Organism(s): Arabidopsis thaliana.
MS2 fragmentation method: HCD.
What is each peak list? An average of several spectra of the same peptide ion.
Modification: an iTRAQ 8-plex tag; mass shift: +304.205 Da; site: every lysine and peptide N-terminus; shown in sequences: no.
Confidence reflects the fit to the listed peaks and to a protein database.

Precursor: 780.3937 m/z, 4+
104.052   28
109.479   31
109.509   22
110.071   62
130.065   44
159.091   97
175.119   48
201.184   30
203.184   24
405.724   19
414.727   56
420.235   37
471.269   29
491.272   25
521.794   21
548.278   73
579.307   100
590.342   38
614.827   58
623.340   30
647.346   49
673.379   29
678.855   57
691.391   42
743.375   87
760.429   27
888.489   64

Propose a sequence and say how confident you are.
DAVTHLTDAQEWAGGGSMVGALVGSTQR
ID confidence: 0.99

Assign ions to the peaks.
175.119 = y1; 548.278 = y5; 647.346 = y6; 760.429 = y7; 888.489 = y9; 420.235 = b1; 491.272 = b2; 590.342 = b3; 691.391 = b4; 414.727 = b5 2+; 471.269 = b6 2+; 521.794 = b7 2+; 579.307 = b8 2+; 614.827 = b9 2+; 678.855 = b10 2+; 743.375 = b11 2+; 673.379 = b4-H2O; 405.724 = b5-H2O 2+; 104.052 = M immonium; 110.071 = H immonium; 159.091 = W immonium

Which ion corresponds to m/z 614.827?
m/z 614.827 is assigned as b9 2+, that is, the first 9 residues (DAVTHLTDA), charge 2+.

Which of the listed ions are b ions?
b1, b2, b3, b4, b5, b6, b7, b8, b9, b10 and b11.

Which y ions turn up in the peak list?
y1, y5, y6, y7 and y9.